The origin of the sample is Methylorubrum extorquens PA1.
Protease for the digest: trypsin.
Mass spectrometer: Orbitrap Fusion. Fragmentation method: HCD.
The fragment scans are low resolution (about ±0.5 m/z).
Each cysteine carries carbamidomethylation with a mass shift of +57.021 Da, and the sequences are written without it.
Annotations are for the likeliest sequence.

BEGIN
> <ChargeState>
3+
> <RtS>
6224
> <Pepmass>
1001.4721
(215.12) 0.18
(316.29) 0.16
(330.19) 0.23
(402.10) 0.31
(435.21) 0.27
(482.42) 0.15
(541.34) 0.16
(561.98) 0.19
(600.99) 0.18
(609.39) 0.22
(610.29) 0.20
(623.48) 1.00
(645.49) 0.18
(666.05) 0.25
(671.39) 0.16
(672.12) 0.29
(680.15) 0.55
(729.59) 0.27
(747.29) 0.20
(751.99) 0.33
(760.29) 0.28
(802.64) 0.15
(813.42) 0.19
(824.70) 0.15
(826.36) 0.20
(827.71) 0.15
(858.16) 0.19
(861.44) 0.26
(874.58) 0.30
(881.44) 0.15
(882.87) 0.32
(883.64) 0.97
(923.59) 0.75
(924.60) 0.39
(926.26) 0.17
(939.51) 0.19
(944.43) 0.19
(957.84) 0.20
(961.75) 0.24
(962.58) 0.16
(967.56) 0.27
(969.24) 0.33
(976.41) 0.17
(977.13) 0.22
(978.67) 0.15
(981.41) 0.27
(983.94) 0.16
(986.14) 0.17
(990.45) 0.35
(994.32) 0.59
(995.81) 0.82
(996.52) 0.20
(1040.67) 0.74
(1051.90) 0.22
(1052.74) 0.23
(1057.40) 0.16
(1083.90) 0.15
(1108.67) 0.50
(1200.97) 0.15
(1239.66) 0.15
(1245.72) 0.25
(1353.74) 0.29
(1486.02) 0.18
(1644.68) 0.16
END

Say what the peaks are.
m/z 623.48: b10++
m/z 995.81: precursor-H2O+++
m/z 923.59: y7
m/z 1040.67: b16++
m/z 680.15: b11++
m/z 1108.67: b9
m/z 924.60: y7 isotope
m/z 882.87: b14++
m/z 1353.74: y10
m/z 760.29: b12++
m/z 435.21: y3
m/z 1245.72: b10
m/z 1052.74: y8 or y16-H2O++
m/z 1644.68: y12
m/z 881.44: b7

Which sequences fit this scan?
RELFFMGINHICMDWEPFMLPYR
Reliability: 99%

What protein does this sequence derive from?
Methanol dehydrogenase, alpha subunit (mxaF, A0A1P8QPB7), residues 431 to 453 (not unique: other genes encoding it, 1).

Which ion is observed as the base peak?
m/z 623.48 is assigned as b10++, that is, the first 10 residues (RELFFMGINH), charge 2+.